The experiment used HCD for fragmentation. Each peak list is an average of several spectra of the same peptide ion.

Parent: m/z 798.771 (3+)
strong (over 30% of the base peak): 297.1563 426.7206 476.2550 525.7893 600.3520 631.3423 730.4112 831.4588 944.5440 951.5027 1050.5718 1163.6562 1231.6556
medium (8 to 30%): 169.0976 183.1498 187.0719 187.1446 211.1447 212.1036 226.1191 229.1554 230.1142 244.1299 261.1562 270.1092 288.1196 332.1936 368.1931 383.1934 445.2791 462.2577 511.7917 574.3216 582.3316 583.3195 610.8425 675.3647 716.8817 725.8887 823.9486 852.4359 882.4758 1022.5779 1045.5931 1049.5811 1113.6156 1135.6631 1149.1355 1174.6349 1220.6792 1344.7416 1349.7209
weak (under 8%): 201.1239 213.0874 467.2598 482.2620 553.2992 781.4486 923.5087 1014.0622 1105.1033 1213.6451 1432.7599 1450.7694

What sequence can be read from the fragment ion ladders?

A neutral mass of 2393.291 Da follows from the precursor at m/z 798.771 with charge 3+.

y ions read from the C-terminal end; the starting point is water plus a proton (19.018):
y2 261.1562: +242.1384 = possibly E + L/I, or K + N
y3 332.1936: +71.0374 = A
y4 445.2791: +113.0855 = L/I
y5 574.3216: +129.0425 = E
y6 631.3423: +57.0207 = G
y7 730.4112: +99.0689 = V
y8 831.4588: +101.0476 = T
y9 944.5440: +113.0852 = L/I
y10 1045.5931: +101.0491 = T
y11 1174.6349: +129.0418 = E
y12 1231.6556: +57.0207 = G
y13 1344.7416: +113.0860 = L/I
From the final y ion to the whole peptide (MH+): 1049.56 = a gap of unknown composition

We read the b series from the N-terminus, starting from a proton (1.007):
b2 169.0976: +168.0903 = possibly A + P
b3 297.1563: +128.0587 = Q
b4 368.1931: +71.0368 = A
b5 467.2598: +99.0667 = V
b ion 852.4359: +385.1761 = a gap of unknown composition
b ion 951.5027: +99.0668 = V
b ion 1050.5718: +99.0691 = V
b ion 1163.6562: +113.0844 = L/I
b ion 1220.6792: +57.0230 = G
b ion 1349.7209: +129.0417 = E
b ion 1450.7694: +101.0485 = T

Putting the steps together: <gap 168.0903>QAV<gap 385.1761>VVLGETLTVGELA<gap 242.1384>. This is not a full sequence. Read L as L or I.

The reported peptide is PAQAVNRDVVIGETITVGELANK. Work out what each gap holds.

- PA: calculated 168.090, observed 168.0903
- NRD: calculated 385.171, observed 385.1761
- NK: calculated 242.138, observed 242.1384
Total: 2393.291 Da calculated, 2393.291 Da from the precursor.

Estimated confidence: 99%
Ion assignments: 169.0976 b2, 187.0719 internal-GE, 201.1239 internal-TV, 244.1299 y2-NH3, 261.1562 y2, 270.1092 internal-GET-H2O, 288.1196 internal-GET, 297.1563 b3, 332.1936 y3, 368.1931 b4, 426.7206 b8^2+, 445.2791 y4, 467.2598 b5, 476.2550 b9^2+, 525.7893 b10^2+, 574.3216 y5, 582.3316 b11^2+, 610.8425 b12^2+, 631.3423 y6, 675.3647 b13^2+, 716.8817 b14-H2O^2+, 725.8887 b14^2+, 730.4112 y7, 823.9486 b16-H2O^2+, 831.4588 y8, 852.4359 b8, 923.5087 a9, 944.5440 y9, 951.5027 b9, 1014.0622 y19^2+, 1022.5779 a10, 1045.5931 y10, 1049.5811 y20^2+, 1050.5718 b10, 1105.1033 y21-NH3^2+, 1113.6156 y21^2+, 1135.6631 a11, 1149.1355 y22^2+, 1163.6562 b11, 1174.6349 y11, 1213.6451 y12-H2O, 1220.6792 b12, 1231.6556 y12, 1344.7416 y13, 1349.7209 b13, 1432.7599 b14-H2O, 1450.7694 b14